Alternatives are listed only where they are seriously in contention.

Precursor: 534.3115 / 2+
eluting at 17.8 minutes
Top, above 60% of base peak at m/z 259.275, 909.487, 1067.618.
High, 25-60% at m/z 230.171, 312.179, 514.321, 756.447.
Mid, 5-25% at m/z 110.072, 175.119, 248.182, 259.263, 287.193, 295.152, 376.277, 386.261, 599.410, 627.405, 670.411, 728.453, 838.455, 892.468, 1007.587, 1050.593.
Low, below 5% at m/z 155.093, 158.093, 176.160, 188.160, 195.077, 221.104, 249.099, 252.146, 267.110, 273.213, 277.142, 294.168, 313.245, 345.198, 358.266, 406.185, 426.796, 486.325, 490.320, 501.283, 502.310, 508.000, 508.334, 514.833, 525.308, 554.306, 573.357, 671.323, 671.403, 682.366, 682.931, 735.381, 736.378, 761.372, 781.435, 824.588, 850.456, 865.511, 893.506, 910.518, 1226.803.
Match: (+229.16)-GVQIEHR - weak, 50% / (+229.16)-GVQLEHR - weak, 50%
Annotated peaks under the best match:
175.119: y1
312.179: y2
554.306: y4
682.366: y5
781.435: y6
287.193: b1
386.261: b2
514.321: b3
627.405: b4
756.447: b5
893.506: b6
158.093: y1-NH3
294.168: y2-H2O
295.152: y2-NH3
358.266: a2
486.325: a3
599.410: a4
728.453: a5
865.511: a6
525.308: precursor-H2O++
1067.618: precursor
110.072: H immonium
230.171: intact tag

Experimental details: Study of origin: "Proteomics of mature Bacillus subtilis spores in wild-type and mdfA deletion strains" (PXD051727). In terms of species, the sample is from Bacillus subtilis PY79. Sample conditions: strain: PY79; material: mature spores; extract: high pH reversed-phase peptide fraction; fraction: 3. Peptides were generated by digestion with trypsin. Spectra were acquired on Orbitrap Fusion.